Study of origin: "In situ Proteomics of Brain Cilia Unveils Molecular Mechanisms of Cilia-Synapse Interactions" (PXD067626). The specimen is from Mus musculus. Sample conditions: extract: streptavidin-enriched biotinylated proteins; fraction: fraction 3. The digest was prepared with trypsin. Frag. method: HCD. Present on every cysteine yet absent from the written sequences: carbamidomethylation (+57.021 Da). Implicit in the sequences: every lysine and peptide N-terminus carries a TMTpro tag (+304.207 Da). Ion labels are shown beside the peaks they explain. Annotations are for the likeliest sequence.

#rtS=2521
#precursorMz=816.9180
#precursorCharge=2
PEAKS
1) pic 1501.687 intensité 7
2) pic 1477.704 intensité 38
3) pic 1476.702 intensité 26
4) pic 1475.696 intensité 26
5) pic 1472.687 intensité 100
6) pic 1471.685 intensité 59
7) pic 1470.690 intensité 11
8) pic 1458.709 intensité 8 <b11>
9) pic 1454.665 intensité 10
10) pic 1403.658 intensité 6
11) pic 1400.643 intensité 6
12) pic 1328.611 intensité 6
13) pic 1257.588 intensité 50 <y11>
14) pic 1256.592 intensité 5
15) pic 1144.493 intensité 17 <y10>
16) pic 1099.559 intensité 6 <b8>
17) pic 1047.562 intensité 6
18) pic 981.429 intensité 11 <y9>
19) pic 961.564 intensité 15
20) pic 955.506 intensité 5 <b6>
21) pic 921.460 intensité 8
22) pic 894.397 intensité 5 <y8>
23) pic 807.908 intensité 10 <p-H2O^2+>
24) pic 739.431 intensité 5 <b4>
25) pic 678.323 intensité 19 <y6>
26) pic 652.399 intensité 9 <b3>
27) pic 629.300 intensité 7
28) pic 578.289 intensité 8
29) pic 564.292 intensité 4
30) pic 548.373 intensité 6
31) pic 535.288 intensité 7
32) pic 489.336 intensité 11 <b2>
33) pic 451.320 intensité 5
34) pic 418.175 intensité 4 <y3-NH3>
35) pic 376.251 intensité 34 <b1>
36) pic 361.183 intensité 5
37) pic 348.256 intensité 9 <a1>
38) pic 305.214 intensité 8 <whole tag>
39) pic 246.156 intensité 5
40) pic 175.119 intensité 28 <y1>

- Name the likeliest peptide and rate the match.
  1. ALYSSEGSVMER (confidence 99%)

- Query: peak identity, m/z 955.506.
  Ion b6 is the peak at m/z 955.506: the first 6 residues (ALYSSE), charge 1+.